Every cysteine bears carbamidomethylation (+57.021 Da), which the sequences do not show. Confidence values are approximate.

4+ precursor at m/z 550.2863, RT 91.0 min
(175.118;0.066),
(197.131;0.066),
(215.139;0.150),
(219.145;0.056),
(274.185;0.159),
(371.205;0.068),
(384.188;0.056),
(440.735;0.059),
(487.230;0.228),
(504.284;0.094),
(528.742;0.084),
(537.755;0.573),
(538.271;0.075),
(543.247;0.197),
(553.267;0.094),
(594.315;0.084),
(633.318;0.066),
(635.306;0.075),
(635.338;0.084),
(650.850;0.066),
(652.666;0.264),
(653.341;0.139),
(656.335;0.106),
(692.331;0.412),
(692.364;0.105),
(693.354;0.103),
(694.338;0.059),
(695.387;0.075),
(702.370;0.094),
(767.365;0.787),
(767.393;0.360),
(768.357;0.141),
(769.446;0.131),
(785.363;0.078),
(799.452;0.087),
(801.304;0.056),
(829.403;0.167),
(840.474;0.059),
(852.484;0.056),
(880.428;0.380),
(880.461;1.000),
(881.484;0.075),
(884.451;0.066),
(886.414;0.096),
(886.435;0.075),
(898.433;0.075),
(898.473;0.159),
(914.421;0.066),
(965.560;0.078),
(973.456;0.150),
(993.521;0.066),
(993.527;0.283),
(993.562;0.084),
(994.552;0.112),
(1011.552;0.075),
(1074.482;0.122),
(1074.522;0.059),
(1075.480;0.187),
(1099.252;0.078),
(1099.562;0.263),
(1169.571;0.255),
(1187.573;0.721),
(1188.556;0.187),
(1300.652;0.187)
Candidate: ELGDRVDIILTSGHGMTEVR
Chance of being right: 99%
Other candidates: none
Mods: none
Matched intensity: 66%
Taxon: Fasciola hepatica
Residues whose order the peaks leave open: E1-L2, G3-D7
Assigned peaks: 175.118 y1, 274.185 y2, 504.284 y4, 635.306 y5, 692.331 y6, 829.403 y7, 886.414 y8, 973.456 y9, 487.230 y9++, 1074.482 y10, 537.755 y10++, 1187.573 y11, 1300.652 y12, 650.850 y12++, 652.666 y18+++, 785.363 b7, 898.473 b8, 1011.552 b9, 898.433 b17++, 528.742 y10-H2O++, 1169.571 y11-H2O, 553.267 b5-H2O, 767.365 b7-H2O, 768.357 b7-NH3, 384.188 b7-H2O++, 880.461 b8-H2O, 440.735 b8-H2O++, 993.527 b9-H2O, 215.139 a2, 1099.562 p++

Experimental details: Biological source: Fasciola hepatica. Recorded for this sample: material: extracellular vesicles from excretory-secretory products; time: adult stage, 5 h culture; extract: gravity flow dialysis isolation. Protein digestion was performed with trypsin.